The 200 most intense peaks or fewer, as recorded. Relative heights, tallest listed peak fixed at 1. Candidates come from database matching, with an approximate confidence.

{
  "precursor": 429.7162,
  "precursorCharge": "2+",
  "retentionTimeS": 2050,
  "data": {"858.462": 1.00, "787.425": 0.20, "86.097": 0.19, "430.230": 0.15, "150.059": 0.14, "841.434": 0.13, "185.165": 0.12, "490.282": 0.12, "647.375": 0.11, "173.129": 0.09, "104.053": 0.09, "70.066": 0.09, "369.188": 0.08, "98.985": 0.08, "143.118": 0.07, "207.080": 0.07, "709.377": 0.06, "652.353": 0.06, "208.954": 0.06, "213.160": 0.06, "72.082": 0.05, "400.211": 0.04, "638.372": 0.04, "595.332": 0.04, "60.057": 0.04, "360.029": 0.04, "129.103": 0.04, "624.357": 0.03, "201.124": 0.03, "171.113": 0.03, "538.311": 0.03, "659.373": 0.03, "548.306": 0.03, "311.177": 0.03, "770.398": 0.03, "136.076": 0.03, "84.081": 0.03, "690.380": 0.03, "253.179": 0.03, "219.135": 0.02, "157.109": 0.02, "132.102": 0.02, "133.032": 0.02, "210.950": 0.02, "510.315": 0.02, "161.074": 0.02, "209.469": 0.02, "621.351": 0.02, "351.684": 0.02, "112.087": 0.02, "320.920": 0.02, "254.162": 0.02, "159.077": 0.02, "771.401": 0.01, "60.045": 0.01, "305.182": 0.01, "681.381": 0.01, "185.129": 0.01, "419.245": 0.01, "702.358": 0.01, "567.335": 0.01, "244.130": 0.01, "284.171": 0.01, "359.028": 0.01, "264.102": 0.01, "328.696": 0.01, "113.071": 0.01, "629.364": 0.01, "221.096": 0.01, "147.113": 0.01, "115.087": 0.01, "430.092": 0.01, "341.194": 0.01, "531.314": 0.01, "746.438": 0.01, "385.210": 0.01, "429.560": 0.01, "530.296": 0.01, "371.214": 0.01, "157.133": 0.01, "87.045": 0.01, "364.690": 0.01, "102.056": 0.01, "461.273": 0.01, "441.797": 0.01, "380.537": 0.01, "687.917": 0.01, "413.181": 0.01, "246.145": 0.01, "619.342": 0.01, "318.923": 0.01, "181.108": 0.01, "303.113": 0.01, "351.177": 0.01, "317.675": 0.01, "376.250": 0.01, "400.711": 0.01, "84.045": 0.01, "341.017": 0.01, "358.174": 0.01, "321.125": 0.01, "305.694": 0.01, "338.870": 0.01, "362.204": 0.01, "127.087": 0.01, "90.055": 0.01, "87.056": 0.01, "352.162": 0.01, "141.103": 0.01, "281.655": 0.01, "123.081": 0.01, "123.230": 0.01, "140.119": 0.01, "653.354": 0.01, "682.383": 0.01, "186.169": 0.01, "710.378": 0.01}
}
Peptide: GPRGGLGGGM
Probability correct: 0.99
Formula: C34H59N13O11S | Theoretical neutral mass: 857.4178 Da | Mass error: +0.1 ppm | Explained intensity: 21% | Cleavages seen: 4 of 9 | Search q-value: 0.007 | Protein: Ras GTPase-activating protein-binding protein 1 (G3BP1, Q13283) | Taxon: Homo sapiens
Labelled peaks:
86.097: Imm-L/I
150.059: y1+
104.053: Imm-M
70.066: Imm-P
207.080: y2+
709.377: b9+
652.353: b8+
595.332: b7+
624.357: a8+
538.311: b6+
510.315: a6+
112.087: Imm-R-NH3
681.381: a9+
567.335: a7+
264.102: y3+
303.113: y4-H2O+
351.177: b4-NH3+
317.675: b8-H2O++
321.125: y4+
127.087: a2+
653.354: b8+ isotope
682.383: a9+ isotope
710.378: b9+ isotope

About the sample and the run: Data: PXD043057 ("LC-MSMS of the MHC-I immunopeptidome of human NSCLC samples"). Organism(s): Homo sapiens. Proteogenomic study of the MHC class I immunopeptidome of primary non-small cell lung cancer tumors, using sample-specific RNA-seq databases to identify MHC I-associated peptides and classify them as mutated or unmutated tumor antigens. All runs are tumor samples from individual patients, some injected twice, with no treatment or control groups. Measurement was carried out with no protease digestion. Spectra from orbitrap.